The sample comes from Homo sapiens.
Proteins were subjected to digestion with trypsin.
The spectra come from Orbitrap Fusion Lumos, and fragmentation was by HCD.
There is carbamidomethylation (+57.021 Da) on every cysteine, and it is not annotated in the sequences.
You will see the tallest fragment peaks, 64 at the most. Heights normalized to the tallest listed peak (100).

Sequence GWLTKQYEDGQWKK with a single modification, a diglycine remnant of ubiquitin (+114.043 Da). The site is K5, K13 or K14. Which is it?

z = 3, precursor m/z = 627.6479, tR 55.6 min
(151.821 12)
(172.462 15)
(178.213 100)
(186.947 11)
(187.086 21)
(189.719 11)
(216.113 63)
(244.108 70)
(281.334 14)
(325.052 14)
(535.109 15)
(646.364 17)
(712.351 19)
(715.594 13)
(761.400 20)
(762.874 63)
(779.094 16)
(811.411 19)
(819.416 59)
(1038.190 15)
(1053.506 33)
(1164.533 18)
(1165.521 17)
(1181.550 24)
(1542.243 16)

The site is K5, and the peptide is written GWLTK[+114.0429]QYEDGQWKK. y6 at 761.400, y8 at 1053.506 and y9 at 1181.550 can be matched with the modification on K5, but not with it on K13. For y6 at 761.400, y8 at 1053.506 and y9 at 1181.550, K5 gives a match and placement on K14 gives none.

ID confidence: 0.99
Interpreted peaks: a2 216.113, b2 244.108, y5 646.364, y10^2 712.351, y6 761.400, y11^2 762.874, b6-NH3 811.411, y12^2 819.416, y8 1053.506, y9-NH3 1164.533, y9 1181.550